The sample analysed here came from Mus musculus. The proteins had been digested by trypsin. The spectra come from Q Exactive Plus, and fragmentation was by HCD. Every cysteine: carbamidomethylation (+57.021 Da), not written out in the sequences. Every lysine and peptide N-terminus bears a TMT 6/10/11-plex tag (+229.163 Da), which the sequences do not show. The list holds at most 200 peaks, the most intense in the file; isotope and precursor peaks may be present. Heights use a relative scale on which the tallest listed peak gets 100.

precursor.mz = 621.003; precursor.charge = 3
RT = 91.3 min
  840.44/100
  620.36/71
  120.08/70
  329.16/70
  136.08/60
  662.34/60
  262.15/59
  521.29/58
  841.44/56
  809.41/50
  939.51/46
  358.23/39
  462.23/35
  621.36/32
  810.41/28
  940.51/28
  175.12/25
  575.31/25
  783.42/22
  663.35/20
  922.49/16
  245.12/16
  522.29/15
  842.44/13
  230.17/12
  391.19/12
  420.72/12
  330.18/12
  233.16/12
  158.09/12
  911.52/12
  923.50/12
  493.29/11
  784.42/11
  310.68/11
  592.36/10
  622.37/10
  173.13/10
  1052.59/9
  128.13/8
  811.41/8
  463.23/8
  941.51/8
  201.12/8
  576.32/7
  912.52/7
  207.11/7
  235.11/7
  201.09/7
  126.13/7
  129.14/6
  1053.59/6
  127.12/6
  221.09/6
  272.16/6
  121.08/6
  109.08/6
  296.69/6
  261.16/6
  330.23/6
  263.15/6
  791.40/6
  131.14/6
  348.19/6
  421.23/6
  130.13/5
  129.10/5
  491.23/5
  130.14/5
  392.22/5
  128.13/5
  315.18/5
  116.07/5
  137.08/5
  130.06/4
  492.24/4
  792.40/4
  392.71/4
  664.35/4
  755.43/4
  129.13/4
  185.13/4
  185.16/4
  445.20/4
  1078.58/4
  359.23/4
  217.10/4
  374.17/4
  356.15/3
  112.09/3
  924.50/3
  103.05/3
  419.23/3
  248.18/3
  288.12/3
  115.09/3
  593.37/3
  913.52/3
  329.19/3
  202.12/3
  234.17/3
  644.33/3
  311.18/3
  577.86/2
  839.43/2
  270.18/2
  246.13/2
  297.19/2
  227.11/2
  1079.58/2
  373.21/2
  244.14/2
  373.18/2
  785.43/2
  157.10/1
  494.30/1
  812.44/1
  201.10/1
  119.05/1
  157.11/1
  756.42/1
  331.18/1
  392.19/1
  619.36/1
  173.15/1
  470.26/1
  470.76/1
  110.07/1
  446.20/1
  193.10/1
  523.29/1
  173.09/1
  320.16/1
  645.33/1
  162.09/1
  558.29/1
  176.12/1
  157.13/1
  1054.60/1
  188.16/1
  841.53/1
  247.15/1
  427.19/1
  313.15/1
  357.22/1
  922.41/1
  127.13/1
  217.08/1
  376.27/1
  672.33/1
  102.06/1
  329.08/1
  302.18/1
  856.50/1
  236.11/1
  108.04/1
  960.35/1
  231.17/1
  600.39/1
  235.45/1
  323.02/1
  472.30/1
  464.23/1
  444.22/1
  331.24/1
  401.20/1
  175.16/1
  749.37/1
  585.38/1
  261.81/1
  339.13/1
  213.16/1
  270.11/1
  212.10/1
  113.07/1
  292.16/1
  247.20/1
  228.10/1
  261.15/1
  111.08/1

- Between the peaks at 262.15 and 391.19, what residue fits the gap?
  The match is glutamate (E): gap 129.04, residue mass 129.04.

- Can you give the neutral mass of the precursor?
  1859.987 Da, where the mass equals 3 times (m/z − 1.00728).

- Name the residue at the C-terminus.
  Arginine (R).

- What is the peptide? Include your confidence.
  #1 QYVYGVLFSLAESR | almost certain

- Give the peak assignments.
  840.44 = b5, 120.08 = imm F, 136.08 = imm Y, 662.34 = y6, 262.15 = y2, 521.29 = b2, 841.44 = b5 M+1, 809.41 = y7, 939.51 = b6, 358.23 = b1, 462.23 = y4, 810.41 = y7 M+1, 940.51 = b6 M+1, 175.12 = y1, 575.31 = y5, 783.42 = b4, 663.35 = y6 M+1, 922.49 = y8, 245.12 = y2-NH3, 522.29 = b2 M+1, 842.44 = b5 M+2, 230.17 = tag ion, 391.19 = y3, 330.18 = internal LFS-H2O, 233.16 = internal LF-CO, 158.09 = y1-NH3, 911.52 = a6, 923.50 = y8 M+1, 493.29 = a2, 784.42 = b4 M+1, 592.36 = a3, 173.13 = internal SL-CO, 1052.59 = b7, 128.13 = tag reporter, 811.41 = y7 M+2, 463.23 = y4 M+1, 941.51 = b6 M+2, 201.12 = internal SL, 576.32 = y5 M+1, 912.52 = a6 M+1, 207.11 = internal FS-CO, 235.11 = internal FS, 201.09 = internal AE, 126.13 = tag reporter, 129.14 = tag reporter, 1053.59 = b7 M+1, 127.12 = tag reporter, 221.09 = internal YG, 272.16 = internal SLA, 121.08 = imm F M+1, 261.16 = internal LF, 330.23 = a1, 263.15 = y2 M+1, 791.40 = y7-H2O, 131.14 = tag reporter, 348.19 = internal LFS, 130.13 = tag reporter, 129.10 = internal GV-CO, 130.14 = tag reporter, 128.13 = tag reporter, 137.08 = imm Y M+1, 792.40 = y7-H2O M+1, 664.35 = y6 M+2, 755.43 = a4, 129.13 = tag reporter, 185.13 = internal LA, 185.16 = internal VL-CO, 445.20 = y4-NH3, 1078.58 = y10, 359.23 = b1 M+1, 217.10 = internal FS-H2O, 374.17 = y3-NH3, 112.09 = imm R-NH3, 924.50 = y8 M+2, 419.23 = internal VYGV, 288.12 = internal AES, 593.37 = a3 M+1, 913.52 = a6 M+2, 234.17 = internal LF-CO M+1, 644.33 = y6-H2O, 270.18 = internal GVL, 246.13 = y2-NH3 M+1, 1079.58 = y10 M+1, 244.14 = y2-H2O, 373.18 = y3-H2O, 785.43 = b4 M+2, 157.10 = internal GV, 494.30 = a2 M+1, 812.44 = a5, 157.11 = y1-H2O, 756.42 = a4 M+1, 331.18 = internal LFS-H2O M+1, 392.19 = y3 M+1, 446.20 = y4-NH3 M+1, 193.10 = internal YG-CO, 523.29 = b2 M+2, 173.09 = internal AE-CO, 320.16 = internal VYG, 558.29 = y5-NH3, 176.12 = y1 M+1, 157.13 = internal LA-CO, 1054.60 = b7 M+2, 127.13 = tag reporter, 217.08 = internal ES, 102.06 = imm E, 236.11 = internal FS M+1, 231.17 = tag ion M+1, 464.23 = y4 M+2, 444.22 = y4-H2O, 331.24 = a1 M+1, 401.20 = internal SLAE, 213.16 = internal VL, 270.11 = internal AES-H2O

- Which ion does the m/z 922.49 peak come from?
  What appears at m/z 922.49 is y8, namely the last 8 residues (LFSLAESR), charge 1+.